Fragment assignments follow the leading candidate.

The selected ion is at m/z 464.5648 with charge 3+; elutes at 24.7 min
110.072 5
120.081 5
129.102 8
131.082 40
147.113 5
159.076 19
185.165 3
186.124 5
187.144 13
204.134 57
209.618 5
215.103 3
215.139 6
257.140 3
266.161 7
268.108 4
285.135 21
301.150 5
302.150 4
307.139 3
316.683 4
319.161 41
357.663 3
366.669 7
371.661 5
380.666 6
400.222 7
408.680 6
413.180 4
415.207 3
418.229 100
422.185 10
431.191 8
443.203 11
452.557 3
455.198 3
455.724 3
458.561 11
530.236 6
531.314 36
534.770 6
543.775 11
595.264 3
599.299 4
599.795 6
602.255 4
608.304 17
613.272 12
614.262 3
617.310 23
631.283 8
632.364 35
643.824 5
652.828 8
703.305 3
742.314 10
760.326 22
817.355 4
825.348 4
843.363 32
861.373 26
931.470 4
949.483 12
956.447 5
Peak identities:
immonium H 110.072
immonium F 120.081
y1-H2O 129.102
a2 131.082
y1 147.113
b2 159.076
y2-H2O 186.124
TI-CO internal 187.144
y2 204.134
y4 2+ 209.618
VD internal 215.103
TI internal 215.139
FH-CO internal 257.140
y5 2+ 266.161
FH internal 285.135
y3-H2O 301.150
b6-H2O 2+ 307.139
y6 2+ 316.683
y3 319.161
b7-H2O 2+ 371.661
b7 2+ 380.666
y4-H2O 400.222
a4 415.207
y4 418.229
b8-H2O 2+ 422.185
b8 2+ 431.191
b4 443.203
p-H2O 3+ 458.561
b5 530.236
y5 531.314
y10-H2O 2+ 534.770
y10 2+ 543.775
y11-H2O 2+ 608.304
b6-H2O 613.272
y11 2+ 617.310
b6 631.283
y6 632.364
y12-H2O 2+ 643.824
y12 2+ 652.828
b7-H2O 742.314
b7 760.326
b8-H2O 843.363
b8 861.373
y9-H2O 931.470
y9 949.483
b9-H2O 956.447
Assignment: SAFHSTETIVDGK (prob. 0.99)
Mods: none
Mass error: -0.2 ppm
Backbone bonds with an ion: 12 of 12
Neutral mass: 1390.673 Da
Order not shown by the fragments: none

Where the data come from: Conditions of this sample: run type: standard. The fragmentation method was HCD. No biological sample was used; the peptides were synthesised.